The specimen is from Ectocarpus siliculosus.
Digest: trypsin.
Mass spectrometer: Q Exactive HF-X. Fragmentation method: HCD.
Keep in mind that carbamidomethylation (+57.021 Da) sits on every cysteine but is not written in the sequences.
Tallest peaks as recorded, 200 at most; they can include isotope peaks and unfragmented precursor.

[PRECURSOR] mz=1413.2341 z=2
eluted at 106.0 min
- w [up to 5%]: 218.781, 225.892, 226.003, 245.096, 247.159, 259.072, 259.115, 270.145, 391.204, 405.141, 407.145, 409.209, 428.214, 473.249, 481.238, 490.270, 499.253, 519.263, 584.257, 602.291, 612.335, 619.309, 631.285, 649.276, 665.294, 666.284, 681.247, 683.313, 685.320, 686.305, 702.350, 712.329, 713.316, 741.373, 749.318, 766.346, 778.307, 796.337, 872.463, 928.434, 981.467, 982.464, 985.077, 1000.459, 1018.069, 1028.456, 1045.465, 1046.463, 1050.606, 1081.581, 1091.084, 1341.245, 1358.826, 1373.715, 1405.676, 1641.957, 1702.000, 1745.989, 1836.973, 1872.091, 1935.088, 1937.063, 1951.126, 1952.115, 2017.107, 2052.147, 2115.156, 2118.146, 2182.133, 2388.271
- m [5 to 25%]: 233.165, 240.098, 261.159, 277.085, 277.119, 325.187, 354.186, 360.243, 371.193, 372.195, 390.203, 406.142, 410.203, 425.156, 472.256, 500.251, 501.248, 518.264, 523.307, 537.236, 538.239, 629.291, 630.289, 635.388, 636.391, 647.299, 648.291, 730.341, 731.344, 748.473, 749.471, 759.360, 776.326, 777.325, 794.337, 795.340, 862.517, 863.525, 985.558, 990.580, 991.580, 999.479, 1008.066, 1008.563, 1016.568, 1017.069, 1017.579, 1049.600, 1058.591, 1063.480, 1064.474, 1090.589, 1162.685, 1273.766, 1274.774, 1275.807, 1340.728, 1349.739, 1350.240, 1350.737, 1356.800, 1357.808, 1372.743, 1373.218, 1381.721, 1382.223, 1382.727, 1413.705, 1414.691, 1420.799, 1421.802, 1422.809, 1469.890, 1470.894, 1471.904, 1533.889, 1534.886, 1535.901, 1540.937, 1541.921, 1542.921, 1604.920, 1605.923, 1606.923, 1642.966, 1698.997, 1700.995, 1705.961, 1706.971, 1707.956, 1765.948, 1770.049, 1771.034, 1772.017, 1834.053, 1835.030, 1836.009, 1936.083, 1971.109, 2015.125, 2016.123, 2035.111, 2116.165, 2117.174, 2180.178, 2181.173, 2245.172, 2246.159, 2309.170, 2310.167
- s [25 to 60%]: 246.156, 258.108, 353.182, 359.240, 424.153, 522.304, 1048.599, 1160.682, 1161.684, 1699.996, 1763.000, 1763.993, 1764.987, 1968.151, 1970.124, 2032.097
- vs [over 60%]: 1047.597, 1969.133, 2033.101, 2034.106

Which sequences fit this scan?
1. EQLFEM[Oxidation]PTAGTALM[Oxidation]LLGQNLLYLAR	99%

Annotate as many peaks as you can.
- int LF-CO, 233.165
- b2-H2O, 240.098
- int M[Oxidation]P, 245.096
- y2, 246.156
- y2 M+1, 247.159
- b2, 258.108
- b2 M+1, 259.115
- int LF, 261.159
- int PTA, 270.145
- int EM[Oxidation], 277.085
- int FE, 277.119
- b3-H2O, 353.182
- b3-H2O M+1, 354.186
- y3, 359.240
- y3 M+1, 360.243
- b3, 371.193
- int LFE-H2O, 372.195
- int LFE, 390.203
- int LFE M+1, 391.204
- int FEM[Oxidation]-H2O, 406.142
- int FEM[Oxidation]-H2O M+1, 407.145
- int FEM[Oxidation], 424.153
- int FEM[Oxidation] M+1, 425.156
- int PTAGT, 428.214
- a4, 490.270
- int PTAGTA, 499.253
- b4-H2O, 500.251
- b4, 518.264
- b4 M+1, 519.263
- y4, 522.304
- y4 M+1, 523.307
- int LFEM[Oxidation], 537.236
- int LFEM[Oxidation] M+1, 538.239
- a5, 619.309
- b5-H2O, 629.291
- b5-H2O M+1, 630.289
- y5, 635.388
- y5 M+1, 636.391
- b5, 647.299
- b6-CH4SO, 730.341
- b6-CH4SO M+1, 731.344
- y6, 748.473
- y6 M+1, 749.471
- a6, 766.346
- b6-H2O, 776.326
- b6-H2O M+1, 777.325
- b6, 794.337
- b6 M+1, 795.340
- b6 M+2, 796.337
- y7, 862.517
- y7 M+1, 863.525
- y8, 990.580
- y8 M+1, 991.580
- b9-CH4SO, 999.479
- y19-NH3^2, 1008.066
- y19-NH3^2 M+1, 1008.563
- y19^2, 1016.568
- y19^2 M+1, 1017.069
- y19^2 M+2, 1017.579
- b9-H2O, 1045.465
- b9-H2O M+1, 1046.463
- y9, 1047.597
- y9 M+1, 1048.599
- y9 M+2, 1049.600
- y9 M+3, 1050.606
- b9, 1063.480
- b9 M+1, 1064.474
- y20-NH3^2, 1081.581
- y10, 1160.682
- y10 M+1, 1161.684
- y10 M+2, 1162.685
- y11, 1273.766
- y11 M+1, 1274.774
- y12-CH4SO, 1356.800
- y12-CH4SO M+1, 1357.808
- b13, 1405.676
- y12, 1420.799
- y12 M+1, 1421.802
- y12 M+2, 1422.809
- y13-CH4SO, 1469.890
- y13-CH4SO M+1, 1470.894
- y13-CH4SO M+2, 1471.904
- y13, 1533.889
- y13 M+1, 1534.886
- y13 M+2, 1535.901
- y14, 1604.920
- y14 M+1, 1605.923
- y14 M+2, 1606.923
- y16-CH4SO, 1698.997
- y16-CH4SO M+1, 1699.996
- y16-CH4SO M+2, 1700.995
- y16-CH4SO M+3, 1702.000
- y15, 1705.961
- y15 M+1, 1706.971
- y16, 1763.000
- y16 M+1, 1763.993
- y16 M+2, 1764.987
- y18, 1935.088
- y19-NH3, 2015.125
- y19-NH3 M+1, 2016.123
- y20-CH4SO, 2115.156

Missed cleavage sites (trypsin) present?
There are none.

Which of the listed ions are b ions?
b2, b3, b4, b5, b6, b9 and b13.